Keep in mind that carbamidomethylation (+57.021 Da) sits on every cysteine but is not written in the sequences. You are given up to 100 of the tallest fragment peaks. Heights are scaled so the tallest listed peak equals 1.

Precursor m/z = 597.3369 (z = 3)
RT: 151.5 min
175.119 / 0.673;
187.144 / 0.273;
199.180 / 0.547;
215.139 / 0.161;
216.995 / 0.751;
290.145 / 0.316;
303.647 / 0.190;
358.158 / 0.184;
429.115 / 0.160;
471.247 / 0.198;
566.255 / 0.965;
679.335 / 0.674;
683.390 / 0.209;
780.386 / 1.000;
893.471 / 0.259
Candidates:
- ILEDIVLTLTLFEDR (confidence 0.99)
Modified residues: none | Molecular formula: C82H136N18O26 | Precursor mass error: +0.9 ppm | Cleavages seen: 8 of 14 | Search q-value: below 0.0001 | Residues the ladder does not order: I1-D4, I5-V6, L7-T8, F12-E13
Annotated peaks: 175.119 y1 | 290.145 y2 | 566.255 y4 | 679.335 y5 | 780.386 y6 | 893.471 y7 | 471.247 b4 | 683.390 b6 | 199.180 a2 | 187.144 LT-CO internal | 215.139 LT internal | 358.158 LED internal

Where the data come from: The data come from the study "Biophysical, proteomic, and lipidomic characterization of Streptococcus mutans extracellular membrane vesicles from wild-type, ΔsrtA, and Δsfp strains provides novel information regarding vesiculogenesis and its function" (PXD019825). The sample comes from Streptococcus mutans serotype C. Experimental condition: material: cytoplasmic membrane; medium: Terleckyj defined medium; genotype: srtA deletion. The protease here was trypsin. MS used: Q Exactive HF.